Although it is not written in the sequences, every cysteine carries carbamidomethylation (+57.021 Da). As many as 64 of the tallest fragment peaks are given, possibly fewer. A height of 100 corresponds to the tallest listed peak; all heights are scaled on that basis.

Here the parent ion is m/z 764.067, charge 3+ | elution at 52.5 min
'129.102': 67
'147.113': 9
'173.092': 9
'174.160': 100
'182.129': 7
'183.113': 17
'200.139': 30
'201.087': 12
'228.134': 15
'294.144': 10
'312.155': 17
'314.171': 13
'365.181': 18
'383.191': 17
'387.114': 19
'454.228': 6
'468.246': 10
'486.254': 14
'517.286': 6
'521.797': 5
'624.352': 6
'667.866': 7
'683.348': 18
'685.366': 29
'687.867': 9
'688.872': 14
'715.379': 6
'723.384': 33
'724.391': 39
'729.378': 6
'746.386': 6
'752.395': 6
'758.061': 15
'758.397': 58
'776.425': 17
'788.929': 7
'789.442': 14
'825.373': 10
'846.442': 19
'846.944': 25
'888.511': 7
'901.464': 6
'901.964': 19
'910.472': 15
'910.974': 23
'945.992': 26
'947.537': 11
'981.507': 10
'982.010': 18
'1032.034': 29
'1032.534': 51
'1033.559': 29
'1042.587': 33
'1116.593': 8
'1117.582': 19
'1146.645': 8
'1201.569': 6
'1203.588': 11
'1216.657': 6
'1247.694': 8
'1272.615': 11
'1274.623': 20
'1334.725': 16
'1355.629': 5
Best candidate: QVTAAQDELSTLSGITQANKSK
Posterior probability: 99%
Chemical formula: C95H164N28O37
Theoretical neutral mass: 2289.1812 Da
Bond coverage: 12 of 21
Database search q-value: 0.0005
Precursor neutral mass: 2289.179 Da
Order not shown by the fragments: Q1-V2, E8-L9, S13-I15, T16-S21
Fragment annotation: 147.113 = y1+ | 776.425 = y7+ | 1033.559 = y10+ | 517.286 = y10++ | 1146.645 = y11+ | 1247.694 = y12+ | 624.352 = y12++ | 1334.725 = y13+ | 667.866 = y13++ | 788.929 = y15++ | 846.442 = y16++ | 910.472 = y17++ | 945.992 = y18++ | 981.507 = y19++ | 1032.034 = y20++ | 228.134 = b2+ | 129.102 = y1-H2O+ | 901.464 = y17-H2O++ | 901.964 = y17-NH3++ | 312.155 = b3-NH3+ | 383.191 = b4-NH3+ | 454.228 = b5-NH3+ | 825.373 = b8-H2O+ | 200.139 = a2+ | 758.061 = precursor-H2O+++ | 758.397 = precursor-NH3+++ | 846.944 = y16++ isotope | 910.974 = y17++ isotope | 982.010 = y19++ isotope | 1032.534 = y20++ isotope

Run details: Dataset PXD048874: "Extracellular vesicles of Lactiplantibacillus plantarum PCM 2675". Sample conditions: organism: Lactiplantibacillus plantarum; strain: PCM 2675; material: extracellular vesicles; medium: MRS agar. The digest was prepared with trypsin. Acquired on Q Exactive HF.